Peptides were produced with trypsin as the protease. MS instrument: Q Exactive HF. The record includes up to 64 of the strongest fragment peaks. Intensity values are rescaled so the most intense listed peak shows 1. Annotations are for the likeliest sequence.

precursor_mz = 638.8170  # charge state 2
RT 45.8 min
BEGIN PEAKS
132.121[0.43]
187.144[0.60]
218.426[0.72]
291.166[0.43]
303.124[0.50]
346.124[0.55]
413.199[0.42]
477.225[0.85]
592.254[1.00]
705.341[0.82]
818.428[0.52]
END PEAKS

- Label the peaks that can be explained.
  291.166 y3 +GSK, 477.225 y5 +GE, 592.254 y6 +N(deam), 705.341 y7 +L, 818.428 y8 +I, 346.124 b3 +EDT

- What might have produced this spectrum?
  EDTIILN(deam)GEGSK
Estimated probability: 99%

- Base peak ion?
  m/z 592.254 = y6; the last 6 residues (NGEGSK), charge 1+.

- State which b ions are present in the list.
  b3.

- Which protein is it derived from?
  Chaperonin (HSP60, A0A8H4MKX3), residues 361 to 372.

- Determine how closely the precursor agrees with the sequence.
  Error 0.0 ppm vs. calculated m/z 638.8170.